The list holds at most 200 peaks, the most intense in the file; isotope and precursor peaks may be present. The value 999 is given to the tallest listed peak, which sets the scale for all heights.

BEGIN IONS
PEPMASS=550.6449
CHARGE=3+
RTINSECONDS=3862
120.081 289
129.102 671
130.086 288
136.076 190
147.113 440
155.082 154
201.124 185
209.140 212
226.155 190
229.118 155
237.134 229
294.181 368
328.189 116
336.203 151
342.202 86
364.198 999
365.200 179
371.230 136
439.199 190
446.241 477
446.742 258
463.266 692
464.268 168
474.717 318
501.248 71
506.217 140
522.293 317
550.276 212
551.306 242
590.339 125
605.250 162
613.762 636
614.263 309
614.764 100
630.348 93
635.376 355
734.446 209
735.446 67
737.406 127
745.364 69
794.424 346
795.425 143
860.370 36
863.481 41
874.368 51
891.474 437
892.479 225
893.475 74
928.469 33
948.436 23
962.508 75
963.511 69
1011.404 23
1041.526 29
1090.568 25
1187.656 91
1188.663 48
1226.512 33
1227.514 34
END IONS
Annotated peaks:
147.113 → y1
590.339 → y5
737.406 → y6
794.424 → y7
891.474 → y8
446.241 → y8^2+
962.508 → y9
1187.656 → y11
364.198 → b3
463.266 → b4
630.348 → b12^2+
129.102 → y1-18
130.086 → y1-17
522.293 → b10-17^2+
336.203 → a3
155.082 → internal PG
209.140 → internal HV-28
226.155 → internal PK
237.134 → internal HV
501.248 → internal PGFAQ
120.081 → immonium F
365.200 → b3 isotope
446.742 → y8^2+ isotope
464.268 → b4 isotope
795.425 → y7 isotope
892.479 → y8 isotope
893.475 → y8 2nd isotope
963.511 → y9 isotope
1188.663 → y11 isotope
Best match: (+42.01)-ALHVPKAPGFAQMLK
Assignment confidence: near certain, 99%
Chemical formula: C77H124N20O18S
Intensity explained: 63%
Bonds covered: 9 of 14
Neutral mass: 1648.913 Da
Order taken from the database: A1-H3, P5-K6, A11-Q12, M13-L14
Probably mixed in: NTHATTHNAYDLEVIDIFK (4+, m/z 551.28): y2 294.181, y5 635.376, y6 734.446, y7 863.481, b11 1226.512

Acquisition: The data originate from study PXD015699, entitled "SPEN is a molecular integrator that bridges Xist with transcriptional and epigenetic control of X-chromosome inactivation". The sample was taken from Mus musculus. Sample conditions: material: nuclear extract; extract: GFP-trap immunoprecipitate. The proteins underwent trypsin digestion. Instrument and fragmentation method: Q Exactive HF-X, HCD.